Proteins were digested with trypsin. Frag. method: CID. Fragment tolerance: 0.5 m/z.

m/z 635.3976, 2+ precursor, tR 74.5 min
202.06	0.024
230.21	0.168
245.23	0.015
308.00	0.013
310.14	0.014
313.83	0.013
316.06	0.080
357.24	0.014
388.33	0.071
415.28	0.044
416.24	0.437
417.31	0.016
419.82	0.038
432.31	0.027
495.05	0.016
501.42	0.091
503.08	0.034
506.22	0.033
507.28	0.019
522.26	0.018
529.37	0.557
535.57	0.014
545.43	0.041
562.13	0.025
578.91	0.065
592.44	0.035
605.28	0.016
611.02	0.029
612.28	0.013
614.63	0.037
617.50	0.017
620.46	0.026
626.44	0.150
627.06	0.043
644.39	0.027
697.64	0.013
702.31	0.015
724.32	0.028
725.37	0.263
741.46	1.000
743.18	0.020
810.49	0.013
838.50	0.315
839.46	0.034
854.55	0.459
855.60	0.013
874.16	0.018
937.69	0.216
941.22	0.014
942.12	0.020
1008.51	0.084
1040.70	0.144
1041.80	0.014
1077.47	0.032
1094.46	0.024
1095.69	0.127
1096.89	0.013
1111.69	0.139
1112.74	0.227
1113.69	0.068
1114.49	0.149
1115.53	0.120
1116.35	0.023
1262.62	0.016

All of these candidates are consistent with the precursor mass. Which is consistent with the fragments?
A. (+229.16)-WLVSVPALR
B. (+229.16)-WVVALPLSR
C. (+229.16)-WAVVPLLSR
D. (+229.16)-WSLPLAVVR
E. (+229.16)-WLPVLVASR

Selected: E, (+229.16)-WLPVLVASR.

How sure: 99%
Assigned peaks:
388.33,a1+
415.28,y4-NH3+
416.24,b1+
417.31,b1+ isotope
432.31,y4+
501.42,a2+
529.37,b2+
545.43,y5+
644.39,y6+
725.37,b4+
741.46,y7+
838.50,b5+
839.46,b5+ isotope
854.55,y8+
855.60,y8+ isotope
937.69,b6+
1008.51,b7+
1095.69,b8+
1096.89,b8+ isotope